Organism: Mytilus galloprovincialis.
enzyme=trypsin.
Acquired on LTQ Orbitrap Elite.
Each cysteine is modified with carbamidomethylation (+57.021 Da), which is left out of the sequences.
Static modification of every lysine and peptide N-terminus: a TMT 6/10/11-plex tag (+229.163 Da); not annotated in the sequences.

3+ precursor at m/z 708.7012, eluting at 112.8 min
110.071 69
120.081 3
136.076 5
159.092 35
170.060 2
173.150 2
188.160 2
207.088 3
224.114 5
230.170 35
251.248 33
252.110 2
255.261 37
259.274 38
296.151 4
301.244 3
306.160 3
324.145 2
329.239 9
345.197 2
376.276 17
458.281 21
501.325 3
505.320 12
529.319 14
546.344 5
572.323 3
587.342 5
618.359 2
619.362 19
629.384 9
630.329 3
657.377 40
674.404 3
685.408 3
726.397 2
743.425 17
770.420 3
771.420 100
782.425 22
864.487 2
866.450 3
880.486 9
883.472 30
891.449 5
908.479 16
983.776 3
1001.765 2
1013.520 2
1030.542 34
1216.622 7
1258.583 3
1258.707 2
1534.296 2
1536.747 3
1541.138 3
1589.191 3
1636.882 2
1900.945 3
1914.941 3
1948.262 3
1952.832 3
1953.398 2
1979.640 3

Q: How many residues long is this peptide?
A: Residue count: 13.

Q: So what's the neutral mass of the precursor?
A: 2123.082 Da; that is (m/z − 1.00728) times 3.

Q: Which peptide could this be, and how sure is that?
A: VEAQNHWFTYNEK 99%

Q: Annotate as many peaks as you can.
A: 110.071 = Imm-H | 120.081 = Imm-F | 136.076 = Imm-Y | 159.092 = Imm-W | 224.114 = internal NH-CO | 230.170 = intact tag | 252.110 = internal NH | 296.151 = internal HW-CO | 301.244 = a1 | 324.145 = internal HW | 329.239 = b1 | 376.276 = y1 | 458.281 = b2 | 501.325 = a3 | 505.320 = y2 | 529.319 = b3 | 619.362 = y3 | 629.384 = a4 | 657.377 = b4 | 743.425 = a5 | 771.420 = b5 | 782.425 = y4 | 866.450 = y5-NH3 | 880.486 = a6 | 883.472 = y5 | 891.449 = b6-NH3 | 908.479 = b6 | 1013.520 = y6-NH3 | 1030.542 = y6 | 1216.622 = y7

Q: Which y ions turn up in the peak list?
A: y1, y2, y3, y4, y5, y6 and y7.

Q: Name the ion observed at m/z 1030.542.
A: Identity of m/z 1030.542: y6 - the last 6 residues (FTYNEK), charge 1+.

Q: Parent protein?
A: Proteasome subunit alpha type (MGAL_10B062680, A0A8B6FI99), residues 94 to 106.